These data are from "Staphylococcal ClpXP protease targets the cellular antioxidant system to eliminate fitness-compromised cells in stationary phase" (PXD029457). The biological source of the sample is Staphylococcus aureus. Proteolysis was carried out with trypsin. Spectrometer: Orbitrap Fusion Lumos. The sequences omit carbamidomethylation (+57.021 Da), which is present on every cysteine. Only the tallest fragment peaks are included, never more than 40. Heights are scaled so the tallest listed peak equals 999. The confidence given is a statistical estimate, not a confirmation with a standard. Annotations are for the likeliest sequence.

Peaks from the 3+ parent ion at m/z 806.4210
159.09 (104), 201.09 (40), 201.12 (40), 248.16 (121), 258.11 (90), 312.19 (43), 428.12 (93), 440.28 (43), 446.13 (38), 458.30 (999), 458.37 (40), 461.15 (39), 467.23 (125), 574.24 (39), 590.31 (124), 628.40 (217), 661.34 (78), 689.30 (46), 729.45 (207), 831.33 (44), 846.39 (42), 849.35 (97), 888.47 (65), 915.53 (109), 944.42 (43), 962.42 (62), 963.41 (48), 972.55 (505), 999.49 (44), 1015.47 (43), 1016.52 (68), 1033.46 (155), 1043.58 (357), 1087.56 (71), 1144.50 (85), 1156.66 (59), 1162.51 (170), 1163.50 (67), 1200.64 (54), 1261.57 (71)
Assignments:
- y2, 248.16
- y4, 458.30
- y6, 628.40
- y7, 729.45
- y8, 915.53
- y9, 972.55
- y10, 1043.58
- y11, 1156.66
- b8, 849.35
- b9, 962.42
- b10, 1033.46
- b11, 1162.51
- b12, 1261.57
- y4-H2O, 440.28
- b3-H2O, 258.11
- b8-H2O, 831.33
- b9-H2O, 944.42
- b10-H2O, 1015.47
- b11-H2O, 1144.50
- int AE, 201.09
- int SL, 201.12
- int PLT, 312.19
- int SEED, 461.15
- Imm-W, 159.09
Assignment: STSLSEEDIAEVIAGWTGIPLTK
Confidence: near certain
Theoretical neutral mass: 2416.2373 Da
Mass error: +1.6 ppm
Matched intensity: 78%
Bonds covered: 12 of 22
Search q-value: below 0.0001
Species: Staphylococcus aureus
Measured neutral mass: 2416.241 Da